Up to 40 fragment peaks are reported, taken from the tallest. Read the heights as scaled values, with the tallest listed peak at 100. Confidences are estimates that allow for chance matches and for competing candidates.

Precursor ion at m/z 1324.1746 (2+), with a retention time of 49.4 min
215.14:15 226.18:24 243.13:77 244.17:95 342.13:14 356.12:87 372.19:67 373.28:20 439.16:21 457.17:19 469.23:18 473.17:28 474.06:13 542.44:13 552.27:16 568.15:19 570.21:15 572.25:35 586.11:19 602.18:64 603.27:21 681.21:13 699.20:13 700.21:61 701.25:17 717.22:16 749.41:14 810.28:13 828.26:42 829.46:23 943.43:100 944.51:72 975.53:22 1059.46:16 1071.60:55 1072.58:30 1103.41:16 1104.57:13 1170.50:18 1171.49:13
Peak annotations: 244.17 (y2), 372.19 (y3), 602.18 (y5), 717.22 (y6), 943.43 (y8), 1071.60 (y9), 1170.50 (y10), 243.13 (b2), 356.12 (b3), 469.23 (b4), 570.21 (b5), 699.20 (b6), 828.26 (b7), 1103.41 (b9), 226.18 (y2-18), 552.27 (b5-18), 681.21 (b6-18), 810.28 (b7-18), 215.14 (a2), 542.44 (a5), 373.28 (y3+i), 603.27 (y5+i), 829.46 (b7+i), 944.51 (y8+i), 1072.58 (y9+i), 1104.57 (b9+i), 1171.49 (y10+i)
Peptide: LELLTEEQFNEMVKPEDMVKPK - very high
PTMs: none
Share of listed intensity explained: 77%
Backbone bonds with an ion: 14 of 21
Organism: Bacillus subtilis
Observed mass: 2646.335 Da
Order not fixed by the main ion series: L1-E2, Q8-F9, N10-M12, P15-E16, M18-V19, P21-K22

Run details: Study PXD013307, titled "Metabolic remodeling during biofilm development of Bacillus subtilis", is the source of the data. Taxonomy: Bacillus subtilis subsp. subtilis NCIB 3610 = ATCC 6051 = DSM 10. Protease for the digest: trypsin. The peptide ions were fragmented by HCD. Fragment masses are of low resolution, good to about 0.5 m/z.